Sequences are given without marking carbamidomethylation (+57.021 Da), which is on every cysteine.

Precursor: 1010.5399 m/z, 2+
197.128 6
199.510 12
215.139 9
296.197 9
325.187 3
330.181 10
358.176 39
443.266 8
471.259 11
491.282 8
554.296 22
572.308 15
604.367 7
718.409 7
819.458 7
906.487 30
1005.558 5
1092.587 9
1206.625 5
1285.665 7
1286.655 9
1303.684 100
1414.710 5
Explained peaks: 491.282 (y5+), 604.367 (y6+ +L), 718.409 (y7+ +N), 819.458 (y8+ +T), 906.487 (y9+ +S), 1005.558 (y10+ +V), 1092.587 (y11+ +S), 1206.625 (y12+ +N), 1303.684 (y13+ +P), 1286.655 (y13-NH3+), 1414.710 (y14-NH3+), 358.176 (b3-NH3+), 471.259 (b4-NH3+), 572.308 (b5-NH3+), 197.128 (internal LT-H2O), 215.139 (internal LT)
Possible identities:
1. QFVLTQPNSVSTNLGSTVK | almost certain, 99%
PTMs: none
Calculated mass: 2019.0637 Da
Precursor error: +0.8 ppm
Matched intensity: 80%

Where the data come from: Sample source (organism): Rattus norvegicus. Recorded for this sample: method: nanoLC-MS/MS, data-dependent acquisition, label-free. Peptides were produced with trypsin as the protease.